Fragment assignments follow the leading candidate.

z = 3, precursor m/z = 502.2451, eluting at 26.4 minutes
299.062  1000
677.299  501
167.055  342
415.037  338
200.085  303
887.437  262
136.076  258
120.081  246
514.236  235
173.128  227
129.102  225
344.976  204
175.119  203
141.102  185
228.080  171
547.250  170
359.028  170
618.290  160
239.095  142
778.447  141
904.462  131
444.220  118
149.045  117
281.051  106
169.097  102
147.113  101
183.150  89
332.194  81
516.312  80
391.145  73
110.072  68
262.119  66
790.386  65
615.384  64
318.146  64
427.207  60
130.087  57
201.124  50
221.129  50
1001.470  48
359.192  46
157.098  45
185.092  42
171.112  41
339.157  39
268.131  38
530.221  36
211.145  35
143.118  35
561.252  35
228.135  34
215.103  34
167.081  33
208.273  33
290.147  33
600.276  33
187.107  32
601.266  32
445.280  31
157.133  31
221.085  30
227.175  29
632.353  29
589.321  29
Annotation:
y1: 175.12
y2: 290.15
y3: 427.21
y4: 514.24
y5: 677.30
y5^2: 339.16
y6: 790.39
y7: 887.44
y7^2: 444.22
y8: 1001.47
b2: 169.10
b6: 618.29
b6-18: 600.28
b6-17: 601.27
a2: 141.10
a3: 228.14
int. PSTFN: 547.25
H immonium: 110.07
F immonium: 120.08
Y immonium: 136.08
Candidate sequences:
* APSTFNPLYSHDR	confident, 99%
PTMs: none; Elemental formula: C67H97N19O21; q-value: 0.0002; Neutral mass: 1503.713 Da

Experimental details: Digested with trypsin. Tandem mass spectra were obtained on Q Exactive by means of HCD fragmentation.